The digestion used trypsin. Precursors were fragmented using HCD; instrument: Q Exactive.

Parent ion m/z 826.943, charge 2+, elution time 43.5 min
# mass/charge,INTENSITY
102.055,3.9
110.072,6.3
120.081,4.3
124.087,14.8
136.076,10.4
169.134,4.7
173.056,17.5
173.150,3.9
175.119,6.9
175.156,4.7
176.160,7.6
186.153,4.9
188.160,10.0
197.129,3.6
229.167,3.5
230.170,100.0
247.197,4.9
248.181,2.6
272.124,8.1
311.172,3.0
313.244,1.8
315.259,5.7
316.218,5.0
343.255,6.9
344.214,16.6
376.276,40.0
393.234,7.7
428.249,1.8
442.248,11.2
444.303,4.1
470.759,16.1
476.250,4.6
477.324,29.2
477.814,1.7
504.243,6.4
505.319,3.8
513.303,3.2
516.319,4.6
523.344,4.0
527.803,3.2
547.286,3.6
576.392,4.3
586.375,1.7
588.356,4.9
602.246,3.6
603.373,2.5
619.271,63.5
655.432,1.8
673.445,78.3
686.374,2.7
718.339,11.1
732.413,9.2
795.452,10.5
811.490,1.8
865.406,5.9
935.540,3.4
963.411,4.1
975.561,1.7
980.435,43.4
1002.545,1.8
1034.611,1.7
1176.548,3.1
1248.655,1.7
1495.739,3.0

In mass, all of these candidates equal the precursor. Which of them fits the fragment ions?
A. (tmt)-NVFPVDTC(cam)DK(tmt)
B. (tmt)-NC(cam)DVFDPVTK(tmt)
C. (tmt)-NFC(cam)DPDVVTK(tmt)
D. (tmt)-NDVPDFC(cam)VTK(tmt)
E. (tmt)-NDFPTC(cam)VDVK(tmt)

Choose B, (tmt)-NC(cam)DVFDPVTK(tmt). Ion matches (b and y): 3 for A, 13 for B, 5 for C, 6 for D and 2 for E.

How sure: 0.99
Annotated peaks:
Imm-F	120.081
internal-PV-CO	169.134
internal-PV	197.129
intact tag	230.170
a1	316.218
b1	344.214
y1	376.276
a2	476.250
y2	477.324
b2	504.243
y3	576.392
b3-NH3	602.246
b3	619.271
y4-H2O	655.432
y4	673.445
b4	718.339
b5	865.406
y6	935.540
b6-NH3	963.411
b6	980.435
y7	1034.611
b8	1176.548